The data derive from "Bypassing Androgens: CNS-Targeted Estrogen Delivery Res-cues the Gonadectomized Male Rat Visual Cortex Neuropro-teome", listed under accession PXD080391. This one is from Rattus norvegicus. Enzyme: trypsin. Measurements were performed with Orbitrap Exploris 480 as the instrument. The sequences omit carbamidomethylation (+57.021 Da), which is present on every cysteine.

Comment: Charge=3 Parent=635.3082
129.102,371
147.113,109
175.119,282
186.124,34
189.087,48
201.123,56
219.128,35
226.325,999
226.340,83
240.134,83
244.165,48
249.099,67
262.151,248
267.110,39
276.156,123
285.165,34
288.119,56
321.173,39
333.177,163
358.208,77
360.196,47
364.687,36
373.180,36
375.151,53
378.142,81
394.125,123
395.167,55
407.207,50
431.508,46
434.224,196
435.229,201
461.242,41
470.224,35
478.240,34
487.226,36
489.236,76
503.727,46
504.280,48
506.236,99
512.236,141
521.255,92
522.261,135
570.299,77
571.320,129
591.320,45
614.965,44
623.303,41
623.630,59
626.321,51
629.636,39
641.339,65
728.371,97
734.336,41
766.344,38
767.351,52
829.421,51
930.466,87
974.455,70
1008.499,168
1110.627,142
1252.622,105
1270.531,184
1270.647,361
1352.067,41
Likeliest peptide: TSERENKETTSHETVR
Posterior probability: 0.90
Modified residues: none
Intensity explained: 15%
Protein match: Reticulon-3 (Rtn3, Q6RJR6)
Residues: 472-487
Measured neutral mass: 1902.903 Da
Stretches of unproven order: T1-S2, E3-E8, E13-V15
Peak assignments: 175.119 -> y1, 504.280 -> y4, 641.339 -> y5, 321.173 -> y5^2+, 728.371 -> y6, 364.687 -> y6^2+, 829.421 -> y7, 930.466 -> y8, 189.087 -> b2, 974.455 -> b8, 358.208 -> y3-17, 521.255 -> y9-18^2+, 629.636 -> precursor-17^3+